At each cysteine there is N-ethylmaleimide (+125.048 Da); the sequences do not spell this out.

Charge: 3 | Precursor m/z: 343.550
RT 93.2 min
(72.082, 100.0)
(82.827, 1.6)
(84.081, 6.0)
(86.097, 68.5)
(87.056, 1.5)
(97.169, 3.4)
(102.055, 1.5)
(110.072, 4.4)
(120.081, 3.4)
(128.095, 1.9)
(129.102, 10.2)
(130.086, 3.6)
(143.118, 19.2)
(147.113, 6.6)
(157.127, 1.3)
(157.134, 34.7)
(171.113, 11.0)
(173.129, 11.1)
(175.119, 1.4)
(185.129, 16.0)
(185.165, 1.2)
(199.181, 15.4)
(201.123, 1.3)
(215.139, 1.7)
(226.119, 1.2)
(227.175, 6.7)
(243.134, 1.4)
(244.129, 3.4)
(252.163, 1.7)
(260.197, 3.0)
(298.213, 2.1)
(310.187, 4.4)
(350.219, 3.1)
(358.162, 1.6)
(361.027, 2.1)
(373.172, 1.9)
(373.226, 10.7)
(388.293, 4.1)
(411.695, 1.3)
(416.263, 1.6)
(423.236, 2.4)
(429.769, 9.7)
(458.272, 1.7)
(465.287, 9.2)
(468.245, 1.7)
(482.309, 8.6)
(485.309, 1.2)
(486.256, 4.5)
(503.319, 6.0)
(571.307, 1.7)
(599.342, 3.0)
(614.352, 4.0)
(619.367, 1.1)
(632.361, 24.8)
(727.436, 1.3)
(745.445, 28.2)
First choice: VALLEDKLK (confidence 0.99)
PTMs: none | Calculated monoisotopic mass: 1027.6277 Da | Explained intensity: 86% | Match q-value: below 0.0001 | Protein match: Golgin-245 (Golgin245, Q9W1R3) | Species: Drosophila melanogaster | Stretches of unproven order: none
Assigned peaks: y1 = 147.11 | y2 = 260.20 | y3 = 388.29 | y4 = 503.32 | y4^2+ = 252.16 | y5 = 632.36 | y6 = 745.45 | y6^2+ = 373.23 | y7^2+ = 429.77 | y8^2+ = 465.29 | b2 = 171.11 | y1-18 = 129.10 | y1-17 = 130.09 | y4-18 = 485.31 | y5-18 = 614.35 | y6-18 = 727.44 | a2 = 143.12 | AL-28 internal = 157.13 | AL internal = 185.13 | LL-28 internal = 199.18 | LE-28 internal = 215.14 | LL internal = 227.18 | LE internal = 243.13 | DK internal = 244.13 | ALL internal = 298.21 | LED internal = 358.16 | EDK internal = 373.17 | LEDK internal = 486.26 | imm. V = 72.08 | imm. K-17 = 84.08 | imm. L/I = 86.10 | imm. E = 102.06

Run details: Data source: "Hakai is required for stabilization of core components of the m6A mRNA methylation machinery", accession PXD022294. Sample: Drosophila melanogaster. The peptides result from digestion with trypsin. MS instrument: Q Exactive Plus | fragmentation: HCD.